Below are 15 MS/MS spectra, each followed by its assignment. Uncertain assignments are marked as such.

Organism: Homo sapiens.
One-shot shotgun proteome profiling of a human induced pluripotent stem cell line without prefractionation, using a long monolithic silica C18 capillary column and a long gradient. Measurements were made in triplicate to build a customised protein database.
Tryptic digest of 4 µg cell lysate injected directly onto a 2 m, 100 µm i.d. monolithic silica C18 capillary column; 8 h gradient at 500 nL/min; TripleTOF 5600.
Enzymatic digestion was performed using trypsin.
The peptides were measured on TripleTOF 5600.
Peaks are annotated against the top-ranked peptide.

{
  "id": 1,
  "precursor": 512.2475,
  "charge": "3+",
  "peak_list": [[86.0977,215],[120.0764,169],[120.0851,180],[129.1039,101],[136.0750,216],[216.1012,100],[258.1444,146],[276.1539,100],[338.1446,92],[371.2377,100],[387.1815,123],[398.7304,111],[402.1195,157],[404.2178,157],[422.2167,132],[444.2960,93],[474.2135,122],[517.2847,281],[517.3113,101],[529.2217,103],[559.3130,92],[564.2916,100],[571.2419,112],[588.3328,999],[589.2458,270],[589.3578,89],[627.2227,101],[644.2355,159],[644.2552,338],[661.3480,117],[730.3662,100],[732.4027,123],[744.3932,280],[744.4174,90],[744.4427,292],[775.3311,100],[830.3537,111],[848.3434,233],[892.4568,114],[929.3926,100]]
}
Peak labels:
276.1539,y2
404.2178,y3
588.3328,y5
744.4174,y7
529.2217,b5
644.2552,b6
848.3434,b8
258.1444,y2-H2O
387.1815,y3-NH3
627.2227,b6-NH3
929.3926,b9-H2O
86.0977,imm(L/I)
Shortlist:
  IEDGNDFGVAIQEK - 0.99

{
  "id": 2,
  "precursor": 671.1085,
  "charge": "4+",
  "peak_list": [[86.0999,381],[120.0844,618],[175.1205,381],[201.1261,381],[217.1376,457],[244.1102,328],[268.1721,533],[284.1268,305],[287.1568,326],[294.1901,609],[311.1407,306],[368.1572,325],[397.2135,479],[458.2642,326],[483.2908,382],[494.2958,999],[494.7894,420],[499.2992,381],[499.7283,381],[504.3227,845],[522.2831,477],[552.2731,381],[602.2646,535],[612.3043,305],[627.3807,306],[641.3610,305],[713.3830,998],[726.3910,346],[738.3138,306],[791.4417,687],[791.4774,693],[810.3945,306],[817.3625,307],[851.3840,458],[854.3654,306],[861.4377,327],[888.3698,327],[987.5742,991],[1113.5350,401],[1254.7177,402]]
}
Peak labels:
504.3227,y4
791.4774,y7
987.5742,y9
494.2958,y9 2+
602.2646,b5
738.3138,b7-H2O
86.0999,imm(L/I)
120.0844,imm(F)
Shortlist:
  EWATNPGLFSQPVPAVPVSSIPLFK - 0.60
  anything else - 0.40

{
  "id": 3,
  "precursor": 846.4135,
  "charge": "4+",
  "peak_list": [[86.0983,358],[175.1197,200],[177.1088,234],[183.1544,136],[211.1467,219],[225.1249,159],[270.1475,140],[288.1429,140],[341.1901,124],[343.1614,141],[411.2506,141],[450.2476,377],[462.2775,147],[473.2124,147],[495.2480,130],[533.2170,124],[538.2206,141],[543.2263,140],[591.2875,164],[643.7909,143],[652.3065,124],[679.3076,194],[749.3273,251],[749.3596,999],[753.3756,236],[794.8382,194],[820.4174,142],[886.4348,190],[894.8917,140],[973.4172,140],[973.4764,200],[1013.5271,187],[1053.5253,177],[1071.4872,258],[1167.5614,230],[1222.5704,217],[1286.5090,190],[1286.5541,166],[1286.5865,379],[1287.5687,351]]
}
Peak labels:
175.1197,y1
450.2476,y3
652.3065,y5
749.3596,y6
1286.5865,y11
643.7909,y11 2+
679.3076,y12 2+
794.8382,y15 2+
473.2124,b5
543.2263,b6-NH3
1053.5253,b11-H2O
1167.5614,b12-NH3
211.1467,int IP
343.1614,int SSAP
86.0983,imm(L/I)
Shortlist:
  GNPGFSGLNLNIPILSSLGSSAPSESHPSDFQR - 0.90

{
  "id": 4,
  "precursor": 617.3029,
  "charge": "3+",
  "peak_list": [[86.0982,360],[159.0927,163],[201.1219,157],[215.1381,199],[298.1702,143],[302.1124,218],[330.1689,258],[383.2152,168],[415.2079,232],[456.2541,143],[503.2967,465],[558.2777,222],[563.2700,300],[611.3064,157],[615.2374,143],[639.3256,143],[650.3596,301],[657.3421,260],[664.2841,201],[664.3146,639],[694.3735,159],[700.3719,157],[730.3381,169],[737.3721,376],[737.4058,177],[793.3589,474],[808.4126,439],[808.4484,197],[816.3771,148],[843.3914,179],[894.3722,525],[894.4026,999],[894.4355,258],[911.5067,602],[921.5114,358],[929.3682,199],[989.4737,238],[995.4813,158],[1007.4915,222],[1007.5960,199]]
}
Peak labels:
563.2700,y5
664.3146,y6
793.3589,y7
894.4026,y8
1007.4915,y9
657.3421,b6
201.1219,y2-NH3
330.1689,y3-NH3
989.4737,y9-H2O
639.3256,b6-H2O
611.3064,prec-H2O 3+
86.0982,imm(L/I)
159.0927,imm(W)
Shortlist:
  VDLTLDWLTETSEEAK - 0.90

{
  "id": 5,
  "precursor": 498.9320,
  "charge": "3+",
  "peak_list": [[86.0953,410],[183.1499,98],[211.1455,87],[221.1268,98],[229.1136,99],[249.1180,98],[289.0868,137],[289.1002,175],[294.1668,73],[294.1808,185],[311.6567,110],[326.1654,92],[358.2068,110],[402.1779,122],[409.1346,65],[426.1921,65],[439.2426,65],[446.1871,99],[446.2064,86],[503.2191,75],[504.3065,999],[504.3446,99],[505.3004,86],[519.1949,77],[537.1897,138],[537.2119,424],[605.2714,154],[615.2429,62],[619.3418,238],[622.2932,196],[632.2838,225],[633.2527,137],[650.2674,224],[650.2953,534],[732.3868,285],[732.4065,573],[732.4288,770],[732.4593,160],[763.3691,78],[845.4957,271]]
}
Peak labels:
294.1808,y2
619.3418,y5
732.4288,y6
537.2119,b4
650.2953,b5
358.2068,y6-NH3 2+
632.2838,b5-H2O
221.1268,a2
402.1779,int C[Carbamidomethyl]QL
86.0953,imm(L/I)
Shortlist:
  TFC[Carbamidomethyl]QLILDPIFK - 0.90

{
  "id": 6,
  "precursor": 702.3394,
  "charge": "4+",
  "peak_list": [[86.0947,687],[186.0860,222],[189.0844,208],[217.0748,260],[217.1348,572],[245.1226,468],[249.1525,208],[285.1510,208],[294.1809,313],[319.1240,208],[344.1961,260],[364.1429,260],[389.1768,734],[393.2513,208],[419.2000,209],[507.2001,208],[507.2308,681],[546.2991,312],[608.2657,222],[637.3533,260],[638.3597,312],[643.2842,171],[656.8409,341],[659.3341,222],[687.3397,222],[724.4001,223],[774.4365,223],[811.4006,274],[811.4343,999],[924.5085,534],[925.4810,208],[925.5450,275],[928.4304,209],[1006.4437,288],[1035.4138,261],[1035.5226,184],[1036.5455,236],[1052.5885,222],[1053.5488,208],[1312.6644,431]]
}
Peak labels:
294.1809,y2
393.2513,y3
724.4001,y6
811.4343,y7
924.5085,y8
1052.5885,y9
656.8409,y11 2+
189.0844,a2
344.1961,int PFV
86.0947,imm(L/I)
Shortlist:
  TDLPFFDTC[Carbamidomethyl]VANLPYQISSPFVFK - 0.90

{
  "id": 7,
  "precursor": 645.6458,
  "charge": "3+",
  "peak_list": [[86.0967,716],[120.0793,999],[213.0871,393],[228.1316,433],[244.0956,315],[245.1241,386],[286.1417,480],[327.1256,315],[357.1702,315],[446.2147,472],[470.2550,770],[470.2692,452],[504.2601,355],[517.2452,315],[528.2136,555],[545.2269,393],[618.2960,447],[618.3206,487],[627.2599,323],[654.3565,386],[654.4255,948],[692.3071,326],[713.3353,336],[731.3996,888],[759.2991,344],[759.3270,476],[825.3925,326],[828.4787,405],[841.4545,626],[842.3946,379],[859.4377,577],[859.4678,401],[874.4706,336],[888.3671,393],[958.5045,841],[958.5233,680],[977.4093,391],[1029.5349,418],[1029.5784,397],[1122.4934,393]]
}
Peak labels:
504.2601,y4
618.3206,y5
731.3996,y6
859.4377,y7
958.5233,y8
286.1417,b3
759.3270,b7
841.4545,y7-H2O
86.0967,imm(L/I)
120.0793,imm(F)
Shortlist:
  EGVFPDNFAVQINELDK - 0.90

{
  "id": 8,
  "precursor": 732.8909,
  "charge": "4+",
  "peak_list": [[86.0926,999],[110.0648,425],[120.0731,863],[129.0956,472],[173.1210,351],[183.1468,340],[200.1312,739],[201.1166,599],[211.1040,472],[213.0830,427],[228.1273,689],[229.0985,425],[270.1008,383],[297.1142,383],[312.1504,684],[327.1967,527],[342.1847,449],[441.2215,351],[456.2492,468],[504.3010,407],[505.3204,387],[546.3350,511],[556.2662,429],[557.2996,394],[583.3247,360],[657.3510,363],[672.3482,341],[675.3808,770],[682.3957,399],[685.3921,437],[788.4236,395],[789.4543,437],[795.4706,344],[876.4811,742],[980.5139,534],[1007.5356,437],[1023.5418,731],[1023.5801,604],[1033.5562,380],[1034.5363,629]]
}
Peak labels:
546.3350,y5
1033.5562,y10
327.1967,b3
456.2492,b4
657.3510,y6-H2O
672.3482,y13-NH3 2+
211.1040,b2-NH3
Shortlist:
  NLVELSFLPGDTGKPDVLSASLEGQLTK - 0.60
  anything else - 0.40

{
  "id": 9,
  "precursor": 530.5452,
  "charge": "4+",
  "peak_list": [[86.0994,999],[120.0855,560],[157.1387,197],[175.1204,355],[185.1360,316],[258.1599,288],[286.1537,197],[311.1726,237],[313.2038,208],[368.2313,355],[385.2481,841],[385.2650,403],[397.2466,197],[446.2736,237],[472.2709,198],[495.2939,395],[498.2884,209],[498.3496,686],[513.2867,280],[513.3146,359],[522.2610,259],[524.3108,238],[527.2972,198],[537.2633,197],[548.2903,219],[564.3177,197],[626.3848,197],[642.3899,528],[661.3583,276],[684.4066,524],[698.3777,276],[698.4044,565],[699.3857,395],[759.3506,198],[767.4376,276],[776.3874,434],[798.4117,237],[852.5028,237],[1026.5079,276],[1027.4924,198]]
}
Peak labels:
175.1204,y1
446.2736,y4
642.3899,y6
798.4117,b7
1026.5079,b9
Shortlist:
  YPPPTELLDLQPLPVSALR - 0.90

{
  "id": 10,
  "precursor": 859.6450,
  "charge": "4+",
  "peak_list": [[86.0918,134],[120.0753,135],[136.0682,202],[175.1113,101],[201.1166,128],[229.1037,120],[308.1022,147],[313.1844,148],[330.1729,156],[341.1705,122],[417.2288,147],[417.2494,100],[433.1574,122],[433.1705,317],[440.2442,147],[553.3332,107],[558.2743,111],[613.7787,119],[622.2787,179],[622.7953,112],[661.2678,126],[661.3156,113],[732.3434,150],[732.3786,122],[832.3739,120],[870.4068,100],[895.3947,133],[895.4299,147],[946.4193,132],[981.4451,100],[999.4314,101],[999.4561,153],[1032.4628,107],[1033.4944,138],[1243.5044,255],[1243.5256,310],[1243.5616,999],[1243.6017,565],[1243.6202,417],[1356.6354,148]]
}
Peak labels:
417.2494,y3
661.3156,y5
732.3434,y6
895.4299,y7
1032.4628,y8
1243.5616,y10
622.2787,y10 2+
1356.6354,y11
832.3739,y13 2+
946.4193,y15 2+
999.4314,y25 3+
440.2442,b5
553.3332,b6
870.4068,b9
999.4561,b10
613.7787,y10-NH3 2+
981.4451,b10-H2O
308.1022,int FC[Carbamidomethyl]
433.1705,int PGYD
Shortlist:
  SPGVVISDDEPGYDLDLFC[Carbamidomethyl]IPNHYAEDLER - 0.90

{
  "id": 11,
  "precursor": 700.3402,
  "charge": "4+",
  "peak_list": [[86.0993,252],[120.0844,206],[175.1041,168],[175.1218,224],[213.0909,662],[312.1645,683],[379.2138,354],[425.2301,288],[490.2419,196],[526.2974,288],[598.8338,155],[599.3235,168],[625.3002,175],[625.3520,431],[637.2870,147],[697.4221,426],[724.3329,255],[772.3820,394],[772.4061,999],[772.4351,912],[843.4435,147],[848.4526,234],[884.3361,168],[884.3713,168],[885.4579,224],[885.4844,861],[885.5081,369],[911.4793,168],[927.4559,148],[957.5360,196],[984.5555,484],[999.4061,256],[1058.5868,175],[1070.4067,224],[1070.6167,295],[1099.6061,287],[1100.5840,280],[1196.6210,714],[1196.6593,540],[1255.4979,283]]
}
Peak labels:
175.1218,y1
490.2419,y3
724.3329,y5
884.3713,y6
999.4061,y7
1255.4979,y11
697.4221,b6
957.5360,b8
1070.6167,b9
772.4351,b14 2+
86.0993,imm(L/I)
Shortlist:
  KVIEINPYLLGTMAGGAADC[Carbamidomethyl]SFWER - 0.90

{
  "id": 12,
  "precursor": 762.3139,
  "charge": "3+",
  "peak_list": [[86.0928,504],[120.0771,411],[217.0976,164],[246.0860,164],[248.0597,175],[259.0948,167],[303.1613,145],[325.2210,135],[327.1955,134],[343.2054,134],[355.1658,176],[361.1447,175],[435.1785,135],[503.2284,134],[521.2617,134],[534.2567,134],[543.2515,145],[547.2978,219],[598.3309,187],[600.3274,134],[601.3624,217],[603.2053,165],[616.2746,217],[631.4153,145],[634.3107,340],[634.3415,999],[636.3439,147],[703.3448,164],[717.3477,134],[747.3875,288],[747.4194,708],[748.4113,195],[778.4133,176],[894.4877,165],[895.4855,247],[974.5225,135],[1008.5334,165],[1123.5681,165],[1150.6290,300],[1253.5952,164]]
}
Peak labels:
547.2978,y4
634.3415,y5
747.4194,y6
894.4877,y7
1008.5334,y8
1123.5681,y9
1253.5952,y10-NH3
Shortlist:
  YSDESGNM[Oxidation]DFDNFISC[Carbamidomethyl]LVR - 0.90

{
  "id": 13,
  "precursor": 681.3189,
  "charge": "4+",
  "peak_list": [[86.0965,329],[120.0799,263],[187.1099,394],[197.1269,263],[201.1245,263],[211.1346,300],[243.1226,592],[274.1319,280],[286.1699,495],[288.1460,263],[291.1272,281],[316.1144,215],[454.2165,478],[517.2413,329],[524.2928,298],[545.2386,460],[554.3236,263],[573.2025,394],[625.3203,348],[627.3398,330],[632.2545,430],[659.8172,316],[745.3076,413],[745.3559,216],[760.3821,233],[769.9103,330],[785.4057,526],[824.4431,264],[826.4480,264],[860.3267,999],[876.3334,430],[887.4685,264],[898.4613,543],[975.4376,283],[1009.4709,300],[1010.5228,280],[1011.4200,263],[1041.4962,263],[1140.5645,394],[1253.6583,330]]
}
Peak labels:
1009.4709,y9
517.2413,b5
1253.6583,b11
627.3398,b11 2+
760.3821,b13 2+
86.0965,imm(L/I)
Shortlist:
  MGSIQRKAIMHHEGHM[Oxidation]DDGISLSR - 0.60
  anything else - 0.40

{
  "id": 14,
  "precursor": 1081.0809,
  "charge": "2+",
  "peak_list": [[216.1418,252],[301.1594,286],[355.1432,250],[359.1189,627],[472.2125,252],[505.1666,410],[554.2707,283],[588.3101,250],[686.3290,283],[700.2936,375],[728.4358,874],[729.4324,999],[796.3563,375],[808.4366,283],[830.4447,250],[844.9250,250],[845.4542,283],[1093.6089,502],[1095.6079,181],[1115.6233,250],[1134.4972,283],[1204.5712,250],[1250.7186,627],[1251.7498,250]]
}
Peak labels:
728.4358,y6
1093.6089,y9
359.1189,b3
472.2125,b4
Shortlist:
  DQDILDLVGVLHDPETLLR - 0.60
  anything else - 0.40

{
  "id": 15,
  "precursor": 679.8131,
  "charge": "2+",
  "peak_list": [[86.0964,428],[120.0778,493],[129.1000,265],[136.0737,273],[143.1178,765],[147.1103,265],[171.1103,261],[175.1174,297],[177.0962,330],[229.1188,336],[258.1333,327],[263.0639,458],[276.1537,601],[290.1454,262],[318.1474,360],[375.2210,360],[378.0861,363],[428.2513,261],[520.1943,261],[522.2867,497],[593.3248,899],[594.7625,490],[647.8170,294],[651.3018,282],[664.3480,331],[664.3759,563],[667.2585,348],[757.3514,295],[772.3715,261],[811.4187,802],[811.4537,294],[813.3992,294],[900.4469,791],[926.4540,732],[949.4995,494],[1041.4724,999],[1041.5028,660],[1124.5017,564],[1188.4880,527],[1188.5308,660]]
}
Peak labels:
147.1103,y1
276.1537,y2
375.2210,y3
522.2867,y4
593.3248,y5
664.3759,y6
811.4187,y7
926.4540,y8
1041.5028,y9
1188.5308,y10
594.7625,y10 2+
171.1103,b2
318.1474,b3
129.1000,y1-H2O
143.1178,a2
290.1454,a3
647.8170,prec-CH4SO 2+
229.1188,int VE
120.0778,imm(F)
Shortlist:
  AVM[Oxidation]DDFAAFVEK - 0.99